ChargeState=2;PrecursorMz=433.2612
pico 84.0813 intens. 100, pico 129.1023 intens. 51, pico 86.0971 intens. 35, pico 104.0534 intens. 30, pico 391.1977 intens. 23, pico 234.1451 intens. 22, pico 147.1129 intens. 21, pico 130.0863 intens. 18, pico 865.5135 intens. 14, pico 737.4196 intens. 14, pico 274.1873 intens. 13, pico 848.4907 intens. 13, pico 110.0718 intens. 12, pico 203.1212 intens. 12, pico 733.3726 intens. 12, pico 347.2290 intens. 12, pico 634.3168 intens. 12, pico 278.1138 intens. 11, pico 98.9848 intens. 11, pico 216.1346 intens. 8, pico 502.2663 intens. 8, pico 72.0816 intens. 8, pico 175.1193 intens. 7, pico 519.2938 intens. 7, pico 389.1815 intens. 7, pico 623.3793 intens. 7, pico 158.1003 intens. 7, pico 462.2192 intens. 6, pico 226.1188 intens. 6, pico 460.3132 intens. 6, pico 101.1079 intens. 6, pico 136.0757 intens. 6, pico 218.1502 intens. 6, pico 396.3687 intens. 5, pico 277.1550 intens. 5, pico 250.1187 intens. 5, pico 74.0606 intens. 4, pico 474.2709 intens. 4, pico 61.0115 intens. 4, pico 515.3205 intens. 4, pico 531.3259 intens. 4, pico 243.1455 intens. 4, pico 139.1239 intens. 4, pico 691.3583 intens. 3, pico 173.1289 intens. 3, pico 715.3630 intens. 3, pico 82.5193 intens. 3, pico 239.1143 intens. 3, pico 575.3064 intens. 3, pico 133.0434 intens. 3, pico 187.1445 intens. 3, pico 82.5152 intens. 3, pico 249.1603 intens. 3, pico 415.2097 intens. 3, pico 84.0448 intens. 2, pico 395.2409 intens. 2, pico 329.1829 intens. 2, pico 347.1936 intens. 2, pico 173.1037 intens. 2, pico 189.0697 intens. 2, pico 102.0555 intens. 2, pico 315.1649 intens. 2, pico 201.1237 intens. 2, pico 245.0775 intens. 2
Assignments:
y1 +K: 147.1129
y2 +S: 234.1451
y3 +I: 347.2290
y4 +L: 460.3132
y5 +Y: 623.3793
y6 +N: 737.4196
b2 +KN: 243.1455
b4 +YL: 519.2938
y1-H2O: 129.1023
y1-NH3: 130.0863
y2-H2O: 216.1346
b2-NH3: 226.1188
b3-NH3: 389.1815
b4-NH3: 502.2663
a1: 101.1079
p: 865.5135
int NYL: 391.1977
imm. K-NH3: 84.0813
imm. L/I: 86.0971
imm. Y: 136.0757
Top hit: KNYLISK
Estimated confidence: near certain
Elemental formula: C40H68N10O11
Monoisotopic mass: 864.5069 Da
Matched intensity: 60%
Backbone bonds with an ion: 6 of 6
Observed mass: 864.508 Da

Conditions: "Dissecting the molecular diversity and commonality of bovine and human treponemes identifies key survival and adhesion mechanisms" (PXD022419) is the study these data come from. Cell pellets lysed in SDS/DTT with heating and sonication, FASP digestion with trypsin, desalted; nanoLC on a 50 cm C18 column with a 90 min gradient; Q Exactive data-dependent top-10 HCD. The protein sample was treated with trypsin for digestion. Instrument for these spectra: Q Exactive.